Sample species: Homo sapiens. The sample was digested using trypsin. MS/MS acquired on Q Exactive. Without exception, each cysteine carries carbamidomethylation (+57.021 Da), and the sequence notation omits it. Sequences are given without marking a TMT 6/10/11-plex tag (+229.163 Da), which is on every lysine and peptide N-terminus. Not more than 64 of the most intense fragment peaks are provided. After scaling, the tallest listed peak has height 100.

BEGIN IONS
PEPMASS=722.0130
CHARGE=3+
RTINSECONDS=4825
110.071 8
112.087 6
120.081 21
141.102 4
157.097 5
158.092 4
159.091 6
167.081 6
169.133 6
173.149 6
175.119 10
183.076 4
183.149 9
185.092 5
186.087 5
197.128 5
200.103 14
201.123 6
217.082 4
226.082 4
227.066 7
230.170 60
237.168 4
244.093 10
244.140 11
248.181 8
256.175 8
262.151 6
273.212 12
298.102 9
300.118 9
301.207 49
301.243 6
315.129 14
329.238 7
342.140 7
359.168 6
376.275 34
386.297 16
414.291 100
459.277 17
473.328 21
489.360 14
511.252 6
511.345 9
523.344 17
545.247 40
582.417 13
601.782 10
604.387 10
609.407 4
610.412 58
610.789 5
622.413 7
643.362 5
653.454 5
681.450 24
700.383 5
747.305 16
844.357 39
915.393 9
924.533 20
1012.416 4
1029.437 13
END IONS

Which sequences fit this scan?
AIPVAQDLNAPSDWDS(+79.97)R
How sure: 0.98
Not ruled out: none in contention

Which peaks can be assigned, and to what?
Imm-R-NH3: 112.087
internal PS-CO: 157.097
y1-NH3: 158.092
Imm-W: 159.091
internal PS-H2O: 167.081
internal PV-CO: 169.133
y1: 175.119
internal PS: 185.092
internal NA: 186.087
internal PV: 197.128
internal AQ: 200.103
tag ion: 230.170
internal QD: 244.093
y2-H3PO4: 244.140
a1: 273.212
internal PSD: 300.118
b1: 301.207
internal AQD: 315.129
y3-H3PO4: 359.168
a2: 386.297
b2: 414.291
internal PVAQD: 511.252
b3: 511.345
y4-H3PO4: 545.247
a4: 582.417
b4: 610.412
a5: 653.454
b5: 681.450
y6-H3PO4: 747.305
y7-H3PO4: 844.357
y8-H3PO4: 915.393
b7: 924.533
y9-H3PO4: 1029.437

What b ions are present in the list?
b1, b2, b3, b4, b5 and b7.

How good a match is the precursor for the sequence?
Theory gives m/z 722.0140; the error is then -1.3 ppm.

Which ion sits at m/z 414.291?
You are looking at b2 at m/z 414.291, which corresponds to the first 2 residues (AI), charge 1+.

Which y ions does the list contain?
y1.